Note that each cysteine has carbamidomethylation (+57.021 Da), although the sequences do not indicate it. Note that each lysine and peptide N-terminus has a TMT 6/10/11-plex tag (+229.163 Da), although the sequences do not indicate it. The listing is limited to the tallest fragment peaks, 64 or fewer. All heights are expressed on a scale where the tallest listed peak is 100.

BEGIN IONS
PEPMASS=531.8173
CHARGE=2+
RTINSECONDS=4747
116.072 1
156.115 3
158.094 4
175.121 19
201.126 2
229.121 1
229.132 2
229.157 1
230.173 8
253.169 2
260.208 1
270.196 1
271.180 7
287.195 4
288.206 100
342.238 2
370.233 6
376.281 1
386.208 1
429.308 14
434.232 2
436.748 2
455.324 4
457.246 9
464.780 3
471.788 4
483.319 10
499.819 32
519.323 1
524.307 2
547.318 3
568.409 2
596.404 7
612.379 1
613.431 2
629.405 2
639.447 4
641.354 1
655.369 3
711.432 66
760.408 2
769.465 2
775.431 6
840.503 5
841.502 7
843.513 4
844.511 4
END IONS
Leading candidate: GM(ox)ILDLR, near certain, 99%
Formula: C43[13C]4H84N11[15N]O13S
Theoretical neutral mass: 1061.6106 Da
Precursor mass error: +8.9 ppm
Protein match: Carboxyl-terminal protease (Dhaf_4739, B8FYY2)
Protein positions: 233-239
Observed mass: 1061.620 Da
What each peak is:
* 158.094 = y_1-NH3
* 175.121 = y_1
* 201.126 = internal LD-CO
* 229.121 = internal LD
* 230.173 = cleaved tag
* 270.196 = y_2-H2O
* 271.180 = y_2-NH3
* 287.195 = b_1
* 288.206 = y_2
* 370.233 = b_2-CH4SO
* 386.208 = y_3-NH3
* 434.232 = b_2
* 483.319 = b_3-CH4SO
* 499.819 = prec-CH4SO^2
* 519.323 = a_3
* 547.318 = b_3
* 596.404 = b_4-CH4SO
* 612.379 = y_5-NH3
* 629.405 = y_5
* 711.432 = b_5-CH4SO
* 775.431 = b_5

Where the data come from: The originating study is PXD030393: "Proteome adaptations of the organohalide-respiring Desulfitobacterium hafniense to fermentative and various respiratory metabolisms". This one is from Desulfitobacterium hafniense DCB-2. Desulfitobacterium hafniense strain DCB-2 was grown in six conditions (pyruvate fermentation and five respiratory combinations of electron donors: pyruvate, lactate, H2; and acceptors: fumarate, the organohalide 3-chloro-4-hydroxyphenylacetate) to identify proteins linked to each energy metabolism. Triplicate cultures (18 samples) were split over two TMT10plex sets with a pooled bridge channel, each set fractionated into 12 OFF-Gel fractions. Conditions of this sample: strain: DCB-2; material: cells; extract: OFF-Gel peptide fraction; fraction: 07. Digestion was done with trypsin. The instrument was Orbitrap Fusion Lumos, and the fragmentation method was HCD.